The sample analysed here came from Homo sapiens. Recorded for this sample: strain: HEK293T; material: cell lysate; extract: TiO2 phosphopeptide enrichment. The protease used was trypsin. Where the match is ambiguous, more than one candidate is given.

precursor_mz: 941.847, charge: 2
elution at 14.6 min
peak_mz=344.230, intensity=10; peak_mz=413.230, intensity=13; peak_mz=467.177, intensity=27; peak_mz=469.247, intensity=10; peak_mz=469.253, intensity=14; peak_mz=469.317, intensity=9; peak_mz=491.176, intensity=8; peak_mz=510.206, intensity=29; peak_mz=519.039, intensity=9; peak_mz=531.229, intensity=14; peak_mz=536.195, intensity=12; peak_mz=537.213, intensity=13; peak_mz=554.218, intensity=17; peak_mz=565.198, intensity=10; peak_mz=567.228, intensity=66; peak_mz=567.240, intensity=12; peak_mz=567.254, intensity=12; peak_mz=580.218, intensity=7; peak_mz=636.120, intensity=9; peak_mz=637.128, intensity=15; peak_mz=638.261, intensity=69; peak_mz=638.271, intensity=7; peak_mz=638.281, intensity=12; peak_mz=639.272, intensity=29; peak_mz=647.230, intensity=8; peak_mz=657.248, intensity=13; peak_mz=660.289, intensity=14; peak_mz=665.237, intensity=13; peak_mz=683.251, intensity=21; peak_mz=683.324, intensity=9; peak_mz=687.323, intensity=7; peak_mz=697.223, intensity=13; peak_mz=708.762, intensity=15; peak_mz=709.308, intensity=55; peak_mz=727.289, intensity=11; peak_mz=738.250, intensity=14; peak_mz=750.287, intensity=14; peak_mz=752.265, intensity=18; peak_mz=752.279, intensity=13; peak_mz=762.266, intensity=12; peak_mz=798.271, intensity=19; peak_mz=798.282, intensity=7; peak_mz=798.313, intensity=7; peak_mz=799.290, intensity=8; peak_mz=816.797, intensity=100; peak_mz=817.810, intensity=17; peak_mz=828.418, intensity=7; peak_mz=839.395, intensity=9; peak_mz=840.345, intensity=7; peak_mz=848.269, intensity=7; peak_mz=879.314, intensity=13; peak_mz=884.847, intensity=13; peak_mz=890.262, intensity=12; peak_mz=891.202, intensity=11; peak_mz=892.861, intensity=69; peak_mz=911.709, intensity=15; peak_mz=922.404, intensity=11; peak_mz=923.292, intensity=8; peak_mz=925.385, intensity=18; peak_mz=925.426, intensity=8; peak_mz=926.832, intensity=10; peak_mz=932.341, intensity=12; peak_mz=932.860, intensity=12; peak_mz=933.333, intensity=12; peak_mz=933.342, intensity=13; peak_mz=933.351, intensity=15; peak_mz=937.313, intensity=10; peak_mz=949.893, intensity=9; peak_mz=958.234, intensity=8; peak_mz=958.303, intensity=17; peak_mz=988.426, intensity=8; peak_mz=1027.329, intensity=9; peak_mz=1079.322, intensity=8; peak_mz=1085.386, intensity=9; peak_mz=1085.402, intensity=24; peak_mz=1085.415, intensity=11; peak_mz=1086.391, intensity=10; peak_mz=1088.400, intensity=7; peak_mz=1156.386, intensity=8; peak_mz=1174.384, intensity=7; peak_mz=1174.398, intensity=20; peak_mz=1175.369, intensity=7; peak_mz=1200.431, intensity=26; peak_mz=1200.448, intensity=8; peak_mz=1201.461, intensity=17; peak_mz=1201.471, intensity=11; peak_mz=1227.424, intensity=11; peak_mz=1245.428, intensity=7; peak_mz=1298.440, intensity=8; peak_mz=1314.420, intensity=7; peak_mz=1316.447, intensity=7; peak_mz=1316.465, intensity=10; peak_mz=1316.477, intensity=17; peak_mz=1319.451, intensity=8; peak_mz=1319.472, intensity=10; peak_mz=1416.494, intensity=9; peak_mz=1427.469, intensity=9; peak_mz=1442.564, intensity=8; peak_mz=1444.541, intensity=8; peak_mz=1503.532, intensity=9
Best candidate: SYESSEDC(+57.02)SEAAGS(+79.97)PAR
Match confidence: almost certain, 99%
Chemical formula: C70H108N21O36PS
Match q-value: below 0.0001
Protein match: RNA demethylase ALKBH5 (ALKBH5, Q6P6C2)
Location: 371-387
Species: Homo sapiens
Order not fixed by the main ion series: S1-Y2, S9-E10, S14-R17
Matched peaks: 510.206 y4 | 567.228 y5 | 638.261 y6 | 709.308 y7 | 925.385 y9 | 1085.402 y10 | 1200.431 y11 | 665.237 y12++ | 1416.494 y13 | 708.762 y13++ | 1503.532 y14 | 752.279 y14++ | 816.797 y15++ | 467.177 b4 | 554.218 b5 | 683.251 b6 | 798.282 b7 | 958.303 b8 | 1174.384 b10 | 1245.428 b11 | 1316.465 b12 | 469.253 y5-H3PO4 | 536.195 b5-H2O | 1027.329 b9-H2O | 1156.386 b10-H2O | 1227.424 b11-H2O | 1298.440 b12-H2O | 892.861 p-H3PO4++ | 933.333 p-NH3++